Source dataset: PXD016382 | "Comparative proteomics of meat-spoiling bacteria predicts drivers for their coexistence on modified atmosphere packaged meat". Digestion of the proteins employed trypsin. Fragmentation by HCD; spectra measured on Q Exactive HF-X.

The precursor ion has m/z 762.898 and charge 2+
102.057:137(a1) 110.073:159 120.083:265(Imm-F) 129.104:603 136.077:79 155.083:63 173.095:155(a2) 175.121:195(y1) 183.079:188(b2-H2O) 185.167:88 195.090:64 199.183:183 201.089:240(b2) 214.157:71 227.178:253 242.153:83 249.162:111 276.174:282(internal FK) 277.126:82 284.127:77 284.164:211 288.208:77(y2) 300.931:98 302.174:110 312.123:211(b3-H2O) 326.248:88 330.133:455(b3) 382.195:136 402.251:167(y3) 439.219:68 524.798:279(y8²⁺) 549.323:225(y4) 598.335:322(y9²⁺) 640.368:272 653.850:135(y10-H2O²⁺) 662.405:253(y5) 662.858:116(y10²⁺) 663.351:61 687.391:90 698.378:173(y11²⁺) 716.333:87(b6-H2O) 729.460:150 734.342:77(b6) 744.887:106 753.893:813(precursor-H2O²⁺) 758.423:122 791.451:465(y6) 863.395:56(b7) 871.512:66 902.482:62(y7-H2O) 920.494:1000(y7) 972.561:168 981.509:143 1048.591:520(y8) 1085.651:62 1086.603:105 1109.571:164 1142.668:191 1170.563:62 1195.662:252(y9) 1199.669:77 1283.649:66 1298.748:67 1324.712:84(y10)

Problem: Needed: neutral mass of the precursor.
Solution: Applying (m/z − 1.00728) × 2 yields 1523.781 Da.

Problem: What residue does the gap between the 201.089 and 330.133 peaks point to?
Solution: Difference 129.044, in line with glutamate (E) (residue mass 129.043).

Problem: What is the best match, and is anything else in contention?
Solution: {"EAEFKEELFNLR": 0.99}
Likely co-fragmented peptide: LMHGLTLAGVELNR, 2+, precursor 762.43. Ions: b3 (382.195); b4 (439.219); y6 (687.391); y7 (758.423); y8 (871.512); y9 (972.561); y10 (1085.651); y11 (1142.668)